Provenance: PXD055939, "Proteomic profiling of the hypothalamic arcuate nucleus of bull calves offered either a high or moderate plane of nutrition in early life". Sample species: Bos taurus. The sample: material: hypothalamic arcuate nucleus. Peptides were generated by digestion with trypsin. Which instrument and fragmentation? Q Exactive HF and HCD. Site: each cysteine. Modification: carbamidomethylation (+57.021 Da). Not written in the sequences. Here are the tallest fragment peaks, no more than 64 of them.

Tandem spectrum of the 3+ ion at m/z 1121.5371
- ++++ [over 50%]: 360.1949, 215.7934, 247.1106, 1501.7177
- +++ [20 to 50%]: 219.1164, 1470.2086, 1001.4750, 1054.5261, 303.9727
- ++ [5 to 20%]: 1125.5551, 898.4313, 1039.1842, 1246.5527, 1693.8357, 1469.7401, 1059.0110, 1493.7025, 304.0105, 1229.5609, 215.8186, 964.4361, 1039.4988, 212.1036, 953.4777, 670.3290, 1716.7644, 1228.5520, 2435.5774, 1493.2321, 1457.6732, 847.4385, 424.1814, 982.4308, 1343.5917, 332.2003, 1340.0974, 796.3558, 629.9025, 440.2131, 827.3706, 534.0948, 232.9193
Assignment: ALCNHEASVTYPNPDPLETQAGVLDFYGQR
P(correct): 90%
PTMs: only the fixed ones; Elemental formula: C147H220N40O49S; Calculated mass: 3361.5674 Da; Precursor mass error: +6.6 ppm; Intensity explained: 42%; Backbone bonds with an ion: 11 of 29; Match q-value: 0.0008; Protein's organism: Bos taurus; Neutral mass: 3361.589 Da
Peak labels:
m/z 360.1949: y3
m/z 424.1814: int PNPD
m/z 670.3290: y5
m/z 796.3558: b7
m/z 847.4385: y15^2
m/z 898.4313: y7
m/z 953.4777: y17^2
m/z 964.4361: b9-H2O
m/z 982.4308: b9
m/z 1001.4750: y18-H2O^2
m/z 1054.5261: y9
m/z 1059.0110: y19^2
m/z 1125.5551: y10
m/z 1228.5520: b11-H2O
m/z 1229.5609: b11-H2O+i
m/z 1246.5527: b11
m/z 1343.5917: b12
m/z 1457.6732: b13
m/z 1493.7025: b27-NH3^2
m/z 1693.8357: y15